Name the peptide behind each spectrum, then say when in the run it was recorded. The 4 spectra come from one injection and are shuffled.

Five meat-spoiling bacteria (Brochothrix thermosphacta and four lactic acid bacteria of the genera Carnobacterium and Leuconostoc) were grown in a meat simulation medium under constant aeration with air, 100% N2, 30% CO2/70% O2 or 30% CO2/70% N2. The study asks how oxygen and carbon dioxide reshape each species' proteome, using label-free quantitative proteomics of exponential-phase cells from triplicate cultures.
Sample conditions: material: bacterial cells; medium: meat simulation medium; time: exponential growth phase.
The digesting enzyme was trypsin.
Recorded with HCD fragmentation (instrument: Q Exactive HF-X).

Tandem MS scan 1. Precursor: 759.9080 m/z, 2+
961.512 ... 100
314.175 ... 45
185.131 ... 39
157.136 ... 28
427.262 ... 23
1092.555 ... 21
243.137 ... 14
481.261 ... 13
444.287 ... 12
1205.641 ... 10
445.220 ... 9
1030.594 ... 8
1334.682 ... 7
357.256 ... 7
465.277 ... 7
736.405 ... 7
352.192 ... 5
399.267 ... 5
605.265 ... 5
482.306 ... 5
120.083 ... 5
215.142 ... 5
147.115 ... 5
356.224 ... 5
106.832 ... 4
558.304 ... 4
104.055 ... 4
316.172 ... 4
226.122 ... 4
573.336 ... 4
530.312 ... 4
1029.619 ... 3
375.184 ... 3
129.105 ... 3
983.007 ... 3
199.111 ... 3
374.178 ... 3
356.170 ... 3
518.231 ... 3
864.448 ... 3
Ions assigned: y1+ +K = 147.115; y3+ +PL = 357.256; y4+ +S = 444.287; y5+ +E = 573.336; y6+ +Y = 736.405; y8+ +PQ = 961.512; y8++ = 481.261; y9+ +M = 1092.555; y10+ +L = 1205.641; y11+ +E = 1334.682; b2+ +AL = 185.131; b3+ +E = 314.175; b4+ +L = 427.262; b5+ +M = 558.304; y1-H2O+ = 129.105; a2+ = 157.136; a4+ = 399.267; a5+ = 530.312; internal LE-CO = 215.142; internal PQ = 226.122; internal LE = 243.137; internal ELM-H2O = 356.170; internal LEL = 356.224; internal ELM = 374.178; internal PQYE = 518.231; internal PQYES = 605.265; M immonium = 104.055
Proposed sequence: ALELMPQYESPLK (almost certain, 99%)
RT: 53.6 min

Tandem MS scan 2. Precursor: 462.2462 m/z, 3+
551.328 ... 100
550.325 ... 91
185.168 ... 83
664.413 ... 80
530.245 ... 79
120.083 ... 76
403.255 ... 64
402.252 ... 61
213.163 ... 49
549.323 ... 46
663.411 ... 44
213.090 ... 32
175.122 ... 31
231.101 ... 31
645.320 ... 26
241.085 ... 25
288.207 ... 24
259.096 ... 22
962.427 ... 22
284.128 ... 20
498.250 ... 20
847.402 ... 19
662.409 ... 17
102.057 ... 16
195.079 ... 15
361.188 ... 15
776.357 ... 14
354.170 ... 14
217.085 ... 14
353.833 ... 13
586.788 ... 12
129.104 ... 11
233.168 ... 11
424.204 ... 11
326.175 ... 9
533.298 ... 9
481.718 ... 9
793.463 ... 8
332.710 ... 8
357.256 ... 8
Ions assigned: y1+ +R = 175.122; y3+ +GE = 361.188; y4+ +H = 498.250; y5+ +F = 645.320; y6+ +M = 776.357; y7+ +A = 847.402; y7++ = 424.204; y8+ +D = 962.427; y8++ = 481.718; y9++ +P = 530.245; y9+++ = 353.833; y10++ +L = 586.788; b2+ +VI = 213.163; a2+ = 185.168; internal PDA = 284.128; internal LPD = 326.175; E immonium = 102.057; F immonium = 120.083; y9+++ isotope = 354.170
Proposed sequence: VILPDAMFHGER (almost certain, 99%)
RT: 48.2 min

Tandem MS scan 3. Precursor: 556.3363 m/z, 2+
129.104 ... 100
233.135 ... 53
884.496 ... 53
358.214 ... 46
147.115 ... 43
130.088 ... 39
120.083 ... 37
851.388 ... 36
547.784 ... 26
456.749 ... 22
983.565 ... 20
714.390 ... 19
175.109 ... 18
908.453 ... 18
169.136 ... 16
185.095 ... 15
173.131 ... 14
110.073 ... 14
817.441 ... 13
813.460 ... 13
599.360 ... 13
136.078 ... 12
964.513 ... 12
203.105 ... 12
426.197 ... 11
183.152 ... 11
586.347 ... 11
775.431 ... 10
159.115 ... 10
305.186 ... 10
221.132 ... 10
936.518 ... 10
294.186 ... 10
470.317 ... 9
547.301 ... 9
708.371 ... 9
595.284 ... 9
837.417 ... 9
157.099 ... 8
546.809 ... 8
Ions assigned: y4+ = 470.317; y5+ +E = 599.360; y6+ +D = 714.390; y7+ +V = 813.460; y8+ +A = 884.496; y9+ +V = 983.565
Proposed sequence: KVAVDEVPVR (almost certain, 99%)
Apparently also in the isolation window: TTAELTMSEK/2 at m/z 555.78, with y1+ = 147.115; b2+ = 203.105; y5+ = 595.284; y6+ = 708.371; y7+ = 837.417; y8+ = 908.453
RT: 32.7 min

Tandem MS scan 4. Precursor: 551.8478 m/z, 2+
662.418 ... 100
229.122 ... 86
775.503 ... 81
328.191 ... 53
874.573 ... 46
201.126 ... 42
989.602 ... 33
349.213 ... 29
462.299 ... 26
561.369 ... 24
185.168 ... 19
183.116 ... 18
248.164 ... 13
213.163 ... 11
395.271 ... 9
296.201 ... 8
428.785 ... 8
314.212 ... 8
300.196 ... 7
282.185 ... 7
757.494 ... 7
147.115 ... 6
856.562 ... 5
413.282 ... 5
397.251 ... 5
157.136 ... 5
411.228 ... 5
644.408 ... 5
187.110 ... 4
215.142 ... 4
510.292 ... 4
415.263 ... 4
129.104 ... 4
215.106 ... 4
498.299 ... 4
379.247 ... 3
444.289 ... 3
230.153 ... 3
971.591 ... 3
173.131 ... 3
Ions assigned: y1+ +K = 147.115; y2+ +T = 248.164; y3+ +T = 349.213; y4+ +L = 462.299; y5+ +V = 561.369; y6+ +T = 662.418; y7+ +L = 775.503; y8+ +V = 874.573; y9+ +D = 989.602; b2+ +LD = 229.122; b3+ +V = 328.191; y1-H2O+ = 129.104; y2-H2O+ = 230.153; y4-H2O+ = 444.289; y6-H2O+ = 644.408; y7-H2O+ = 757.494; y7-H2O++ = 379.247; y8-H2O+ = 856.562; y8-H2O++ = 428.785; y9-H2O+ = 971.591; a2+ = 201.126; a3+ = 300.196; internal VL-CO = 185.168; internal DV-CO = 187.110; internal VL = 213.163; internal DV = 215.106; internal LT = 215.142; internal VLT-H2O = 296.201; internal VLT = 314.212; internal VLTV = 413.282; internal TVLT = 415.263
Proposed sequence: LDVLTVLTTK (almost certain, 99%)
RT: 58.4 min